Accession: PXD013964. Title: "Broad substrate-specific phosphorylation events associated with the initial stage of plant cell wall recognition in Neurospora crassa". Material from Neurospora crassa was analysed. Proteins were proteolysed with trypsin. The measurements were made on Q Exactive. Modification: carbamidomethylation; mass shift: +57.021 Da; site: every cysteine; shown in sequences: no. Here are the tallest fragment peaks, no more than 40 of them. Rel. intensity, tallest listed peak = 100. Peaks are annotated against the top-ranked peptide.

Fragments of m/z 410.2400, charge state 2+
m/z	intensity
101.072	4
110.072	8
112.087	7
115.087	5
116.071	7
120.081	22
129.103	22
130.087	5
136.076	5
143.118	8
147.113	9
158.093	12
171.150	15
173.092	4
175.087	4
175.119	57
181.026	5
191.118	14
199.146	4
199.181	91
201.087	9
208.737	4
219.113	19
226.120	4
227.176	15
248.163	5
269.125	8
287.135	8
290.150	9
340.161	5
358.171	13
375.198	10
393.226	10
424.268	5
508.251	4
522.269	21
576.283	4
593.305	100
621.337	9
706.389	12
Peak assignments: R-NH3 immonium = 112.087; F immonium = 120.081; y1-NH3 = 158.093; internal AE-CO = 173.092; y1 = 175.119; internal AF-CO = 191.118; a2 = 199.181; internal AE = 201.087; internal AF = 219.113; b2 = 227.176; y2-NH3 = 287.135; internal AFA = 290.150; y3-NH3 = 358.171; y3 = 375.198; y4 = 522.269; y5-NH3 = 576.283; y5 = 593.305; y6 = 706.389
Hits:
  LIAFAER - confident
Modifications: none
Calculated mass: 818.4650 Da
Precursor error: +0.5 ppm
Source protein: ATP synthase subunit G (NCU00644, Q7SI08)
Location: 76-82
Species: Neurospora crassa
Neutral mass: 818.465 Da